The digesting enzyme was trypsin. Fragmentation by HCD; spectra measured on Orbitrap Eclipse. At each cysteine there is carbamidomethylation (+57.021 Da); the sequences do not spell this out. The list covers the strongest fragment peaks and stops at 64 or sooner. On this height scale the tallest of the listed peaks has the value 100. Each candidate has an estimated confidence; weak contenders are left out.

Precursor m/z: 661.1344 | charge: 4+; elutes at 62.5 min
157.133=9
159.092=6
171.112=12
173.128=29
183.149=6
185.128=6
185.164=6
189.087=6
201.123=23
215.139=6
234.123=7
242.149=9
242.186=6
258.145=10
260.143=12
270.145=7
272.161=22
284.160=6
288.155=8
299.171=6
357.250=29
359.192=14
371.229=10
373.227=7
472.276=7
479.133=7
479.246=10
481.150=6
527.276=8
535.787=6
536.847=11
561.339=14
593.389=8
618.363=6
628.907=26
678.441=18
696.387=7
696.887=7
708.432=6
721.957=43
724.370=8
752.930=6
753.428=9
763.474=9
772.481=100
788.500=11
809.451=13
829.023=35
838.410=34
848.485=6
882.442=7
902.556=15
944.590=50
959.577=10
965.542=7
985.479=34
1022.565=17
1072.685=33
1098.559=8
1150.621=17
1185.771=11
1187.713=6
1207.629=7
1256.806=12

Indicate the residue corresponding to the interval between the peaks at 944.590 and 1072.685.
The interval measures 128.095 and matches lysine (K), residue mass 128.095.

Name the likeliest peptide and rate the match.
MKLSTYNFLTSVAIKGVKVGFPLK [confident]

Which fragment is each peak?
y15++: 772.48
y9: 944.59
y14++: 721.96
y16++: 829.02
b8: 985.48
b7: 838.41
y10: 1072.69
y3: 357.25
int. LS-CO: 173.13
y12++: 628.91
int. LS: 201.12
y13++: 678.44
y17++: 902.56
y5: 561.34
int. TSVA: 359.19
y12: 1256.81
b2: 260.14
int. VA: 171.11
y10++: 536.85
y11: 1185.77
y7: 788.50
int. SVAI: 371.23
int. SVA: 258.15
y18++: 959.58
int. AI-CO: 157.13
y15-H2O++: 763.47
b6: 724.37
int. TSV: 288.16
y11++: 593.39
b9: 1098.56
int. TSV-H2O: 270.15
b3: 373.23
int. LT: 215.14
int. AI: 185.13
y2-H2O: 242.19
int. ST: 189.09

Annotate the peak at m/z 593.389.
m/z 593.389 corresponds to y11++, i.e. the last 11 residues (IKGVKVGFPLK), charge 2+.

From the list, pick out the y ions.
y3, y5, y7, y9, y10, y11, y12, y13, y14, y15, y16, y17 and y18.

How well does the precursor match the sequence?
The calculated m/z is 661.1342, so the error is +0.3 ppm.

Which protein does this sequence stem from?
Multifunctional methyltransferase subunit TRM112-like protein (Trmt112, Q9VP65), residues 1 to 24.